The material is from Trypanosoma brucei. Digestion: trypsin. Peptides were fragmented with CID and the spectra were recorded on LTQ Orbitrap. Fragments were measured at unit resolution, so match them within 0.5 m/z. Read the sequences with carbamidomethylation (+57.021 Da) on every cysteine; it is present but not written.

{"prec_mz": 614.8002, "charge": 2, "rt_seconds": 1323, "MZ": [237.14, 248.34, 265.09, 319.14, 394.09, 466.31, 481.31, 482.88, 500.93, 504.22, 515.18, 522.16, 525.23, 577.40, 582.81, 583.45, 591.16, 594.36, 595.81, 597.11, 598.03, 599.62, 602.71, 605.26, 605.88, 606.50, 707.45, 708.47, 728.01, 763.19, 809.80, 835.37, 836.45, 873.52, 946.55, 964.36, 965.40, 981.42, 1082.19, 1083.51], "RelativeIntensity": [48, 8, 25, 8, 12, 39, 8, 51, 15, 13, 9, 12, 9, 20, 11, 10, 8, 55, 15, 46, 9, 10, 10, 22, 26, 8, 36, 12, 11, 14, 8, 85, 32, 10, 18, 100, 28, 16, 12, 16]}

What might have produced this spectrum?
#1 TYEGALQM[Oxidation]ATK [99%]

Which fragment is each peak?
a2 237.14 | y2 248.34 | b2 265.09 | y3 319.14 | b3 394.09 | y4 466.31 | y9++ 482.88 | b5-H2O 504.22 | b5 522.16 | y5 594.36 | prec-H2O++ 605.88 | y6 707.45 | y6 M+1 708.47 | b7 763.19 | y8 835.37 | y8 M+1 836.45 | y9 964.36 | y9 M+1 965.40 | b9 981.42

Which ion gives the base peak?
It is y9 at m/z 964.36: the last 9 residues (EGALQMATK), charge 1+.

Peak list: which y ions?
y2, y3, y4, y5, y6, y8 and y9.